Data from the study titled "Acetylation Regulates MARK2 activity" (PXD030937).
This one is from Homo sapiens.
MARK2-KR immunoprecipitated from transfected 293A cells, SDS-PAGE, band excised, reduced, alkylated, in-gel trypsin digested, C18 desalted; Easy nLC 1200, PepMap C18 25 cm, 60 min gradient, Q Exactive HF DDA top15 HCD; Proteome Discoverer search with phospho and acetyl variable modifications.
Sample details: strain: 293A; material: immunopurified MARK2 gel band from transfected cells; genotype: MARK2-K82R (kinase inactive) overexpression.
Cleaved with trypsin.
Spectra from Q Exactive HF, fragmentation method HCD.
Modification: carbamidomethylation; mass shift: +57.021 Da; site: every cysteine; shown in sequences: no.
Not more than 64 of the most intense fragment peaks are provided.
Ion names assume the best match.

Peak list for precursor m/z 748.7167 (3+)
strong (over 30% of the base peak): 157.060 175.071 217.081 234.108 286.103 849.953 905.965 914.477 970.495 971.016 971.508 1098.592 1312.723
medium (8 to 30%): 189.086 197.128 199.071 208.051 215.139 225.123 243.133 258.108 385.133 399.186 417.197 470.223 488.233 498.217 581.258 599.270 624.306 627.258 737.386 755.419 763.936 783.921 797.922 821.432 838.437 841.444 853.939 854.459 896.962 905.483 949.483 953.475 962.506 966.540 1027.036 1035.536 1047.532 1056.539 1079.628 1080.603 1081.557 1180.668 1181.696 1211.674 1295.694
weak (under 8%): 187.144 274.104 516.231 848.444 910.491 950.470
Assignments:
m/z 234.108: y2+
m/z 970.495: y9+
m/z 1098.592: y10+
m/z 1211.674: y11+
m/z 1312.723: y12+
m/z 763.936: y14++
m/z 849.953: y16++
m/z 914.477: y17++
m/z 971.016: y18++
m/z 1035.536: y19++
m/z 175.071: b2+
m/z 417.197: b4+
m/z 949.483: b18++
m/z 1056.539: b20++
m/z 217.081: y2-NH3+
m/z 516.231: y5-NH3+
m/z 953.475: y9-NH3+
m/z 1081.557: y10-NH3+
m/z 1295.694: y12-NH3+
m/z 755.419: y14-NH3++
m/z 841.444: y16-NH3++
m/z 905.965: y17-NH3++
m/z 962.506: y18-NH3++
m/z 1027.036: y19-NH3++
m/z 157.060: b2-H2O+
m/z 286.103: b3-H2O+
m/z 399.186: b4-H2O+
m/z 1047.532: b20-H2O++
m/z 187.144: internal-TI-CO
m/z 197.128: internal-TI-H2O
m/z 215.139: internal-TI
m/z 225.123: internal-EL-H2O
m/z 243.133: internal-EL
m/z 274.104: internal-GDT
m/z 624.306: internal-PRPSAD
Match: SSELEGDTITLKPRPSADLTN
Match confidence: 99%
Mods: none
Monoisotopic mass: 2243.1281 Da
Mass error: +0.1 ppm
Cleavages seen: 12 of 20
Protein match: Serine/threonine-protein kinase MARK2 (MARK2, Q7KZI7)
Precursor neutral mass: 2243.128 Da
Stretches of unproven order: G6-D7, T8-I9, P13-D18